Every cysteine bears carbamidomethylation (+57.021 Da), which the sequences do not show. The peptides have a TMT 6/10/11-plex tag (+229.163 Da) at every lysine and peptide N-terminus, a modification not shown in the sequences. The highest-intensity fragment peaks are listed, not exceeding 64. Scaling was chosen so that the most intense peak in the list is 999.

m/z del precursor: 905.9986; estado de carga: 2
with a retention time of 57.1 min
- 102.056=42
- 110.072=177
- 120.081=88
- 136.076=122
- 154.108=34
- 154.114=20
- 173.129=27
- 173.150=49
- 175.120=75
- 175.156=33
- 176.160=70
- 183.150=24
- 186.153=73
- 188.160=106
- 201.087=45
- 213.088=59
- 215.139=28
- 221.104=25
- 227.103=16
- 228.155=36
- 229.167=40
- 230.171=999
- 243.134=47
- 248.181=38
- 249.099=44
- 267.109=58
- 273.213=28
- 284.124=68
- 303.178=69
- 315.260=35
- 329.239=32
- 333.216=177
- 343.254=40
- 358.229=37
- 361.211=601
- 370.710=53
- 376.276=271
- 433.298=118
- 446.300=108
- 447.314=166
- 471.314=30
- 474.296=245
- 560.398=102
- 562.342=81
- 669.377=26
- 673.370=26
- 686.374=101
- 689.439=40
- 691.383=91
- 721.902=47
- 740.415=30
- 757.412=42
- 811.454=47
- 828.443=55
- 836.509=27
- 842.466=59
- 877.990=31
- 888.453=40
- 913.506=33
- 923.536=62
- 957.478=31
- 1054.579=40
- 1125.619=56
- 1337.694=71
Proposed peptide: MLPDAMSFELAK
Assignment confidence: 99%
Mods: only the fixed ones
Calculated mass: 1809.9775 Da
Cleavages seen: 10 of 11
Source protein: Nebulin (Neb, A0A571BF58)
Location: 1897-1908
Taxon: Mus musculus
Precursor neutral mass: 1809.983 Da
Cleavage: one end was not made by the enzyme
Labelled peaks: imm E = 102.056, imm F = 120.081, PD internal = 213.088, EL-CO internal = 215.139, intact tag = 230.171, EL internal = 243.134, PDA internal = 284.124, a1 = 333.216, b1 = 361.211, y1 = 376.276, a2 = 446.300, y2 = 447.314, b2 = 474.296, y3 = 560.398, b4 = 686.374, y4 = 689.439, b5 = 757.412, y5 = 836.509, b6 = 888.453, y6 = 923.536, b7-H2O = 957.478, y7 = 1054.579, y8 = 1125.619, y10 = 1337.694

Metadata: The sample is from Mus musculus. Conditions of this sample: strain: C57BL/6 background; material: tibialis anterior muscle; health: mixed: healthy and Duchenne muscular dystrophy models; multiplexed genotypes: wild type, mdx, mdx52 (3 mice each); fraction: IEF fraction 37. Cleaved with trypsin. Fragmentation: HCD; instrument: Q Exactive.